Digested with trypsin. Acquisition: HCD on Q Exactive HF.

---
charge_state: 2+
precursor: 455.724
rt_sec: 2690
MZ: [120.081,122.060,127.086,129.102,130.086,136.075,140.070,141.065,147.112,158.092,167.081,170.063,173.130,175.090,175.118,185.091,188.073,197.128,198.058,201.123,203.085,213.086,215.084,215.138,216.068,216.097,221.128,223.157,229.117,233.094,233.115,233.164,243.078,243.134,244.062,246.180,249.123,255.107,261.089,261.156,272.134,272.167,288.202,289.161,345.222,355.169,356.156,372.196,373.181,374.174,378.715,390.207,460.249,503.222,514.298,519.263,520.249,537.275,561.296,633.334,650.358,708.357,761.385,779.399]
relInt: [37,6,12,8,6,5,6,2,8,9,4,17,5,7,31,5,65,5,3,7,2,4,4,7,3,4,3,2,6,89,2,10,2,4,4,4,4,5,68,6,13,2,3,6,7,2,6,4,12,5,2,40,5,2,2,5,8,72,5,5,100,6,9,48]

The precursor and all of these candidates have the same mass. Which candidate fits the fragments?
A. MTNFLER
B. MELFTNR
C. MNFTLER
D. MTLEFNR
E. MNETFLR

B; MELFTNR. Matched b and y ions stand at 4 for A, 8 for B, 3 for C, 5 for D and 4 for E.

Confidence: 0.99
Fragment annotation: 120.081 [F immonium]; 158.092 [y1-NH3]; 175.118 [y1]; 215.138 [int. EL-CO]; 216.097 [int. TN]; 221.128 [int. FT-CO]; 233.094 [a2]; 233.164 [int. LF-CO]; 243.078 [b2-H2O]; 243.134 [int. EL]; 249.123 [int. FT]; 261.089 [b2]; 261.156 [int. LF]; 272.134 [y2-NH3]; 289.161 [y2]; 372.196 [y3-H2O]; 373.181 [y3-NH3]; 374.174 [b3]; 390.207 [y3]; 519.263 [y4-H2O]; 520.249 [y4-NH3]; 537.275 [y4]; 633.334 [y5-NH3]; 650.358 [y5]; 761.385 [y6-H2O]; 779.399 [y6]